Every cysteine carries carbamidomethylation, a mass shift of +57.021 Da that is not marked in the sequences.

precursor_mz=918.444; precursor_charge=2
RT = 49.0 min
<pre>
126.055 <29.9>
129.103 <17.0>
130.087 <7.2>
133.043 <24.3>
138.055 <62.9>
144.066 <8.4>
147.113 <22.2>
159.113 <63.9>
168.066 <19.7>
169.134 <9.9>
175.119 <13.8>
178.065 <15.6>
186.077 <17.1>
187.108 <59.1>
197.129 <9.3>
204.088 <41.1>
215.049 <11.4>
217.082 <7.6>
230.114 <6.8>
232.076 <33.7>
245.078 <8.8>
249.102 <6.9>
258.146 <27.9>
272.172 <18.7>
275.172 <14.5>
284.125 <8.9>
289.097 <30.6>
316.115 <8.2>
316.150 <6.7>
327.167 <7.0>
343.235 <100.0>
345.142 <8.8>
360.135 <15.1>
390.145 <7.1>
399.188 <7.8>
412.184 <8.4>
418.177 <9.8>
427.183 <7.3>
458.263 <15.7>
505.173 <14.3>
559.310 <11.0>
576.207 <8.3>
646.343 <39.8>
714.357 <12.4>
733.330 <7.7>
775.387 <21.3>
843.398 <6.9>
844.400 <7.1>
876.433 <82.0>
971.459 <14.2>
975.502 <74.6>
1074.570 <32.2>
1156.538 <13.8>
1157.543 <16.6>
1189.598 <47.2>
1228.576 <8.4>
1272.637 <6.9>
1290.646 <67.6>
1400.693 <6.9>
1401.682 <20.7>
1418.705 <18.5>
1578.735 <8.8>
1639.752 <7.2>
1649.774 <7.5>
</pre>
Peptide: SVACQTDVVTESTDPVK
Chance of being right: 0.99
Modified residues: only the fixed ones
Formula: C75H126N20O31S
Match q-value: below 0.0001
From protein: Cortactin-binding protein 2 (Cttnbp2, B9EJA2)
Taxon: Mus musculus
Observed mass: 1834.873 Da
Peaks accounted for: y1 = 147.113 | y3 = 343.235 | y4 = 458.263 | y5 = 559.310 | y6 = 646.343 | y7 = 775.387 | y8 = 876.433 | y9 = 975.502 | y10 = 1074.570 | y11 = 1189.598 | y12 = 1290.646 | y13 = 1418.705 | y14 = 1578.735 | y15 = 1649.774 | b2 = 187.108 | b3 = 258.146 | b4 = 418.177 | y1-H2O = 129.103 | y1-NH3 = 130.087 | y12-H2O = 1272.637 | y13-H2O = 1400.693 | y13-NH3 = 1401.682 | a2 = 159.113 | int. PV-CO = 169.134 | int. PV = 197.129 | int. TD = 217.082 | int. QT = 230.114 | int. AC = 232.076 | int. CQ = 289.097 | int. TDV = 316.150 | int. QTD = 345.142 | int. ACQ = 360.135 | int. CQT = 390.145 | int. CQTD = 505.173 | imm. C(cam) = 133.043
Further peaks fit a co-eluting peptide: DEAAAAAGGEGAAAPGEQAGGAGAEGAAGGEPR [z=3] - y1 = 175.119 | b2 = 245.078 | y2 = 272.172 | b3 = 316.115 | y8 = 714.357 | y9 = 843.398 | y11 = 971.459 | y14 = 1156.538

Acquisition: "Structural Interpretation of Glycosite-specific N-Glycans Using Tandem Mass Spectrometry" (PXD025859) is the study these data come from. Proteins reduced (DTT), alkylated (iodoacetamide), trypsin digested twice, desalted on C18/HLB; intact glycopeptides enriched by Oasis MAX and/or ZIC-HILIC in different orders; some treated with exoglycosidases; LC-MS/MS on Orbitrap Fusion Lumos with stepped collision energy. Recorded for this sample: organism: Mus musculus; material: brain; treatment: untreated; extract: MAX glycopeptide enrichment. Peptides were produced with trypsin as the protease. The instrument was Orbitrap Fusion Lumos, and the fragmentation method was HCD.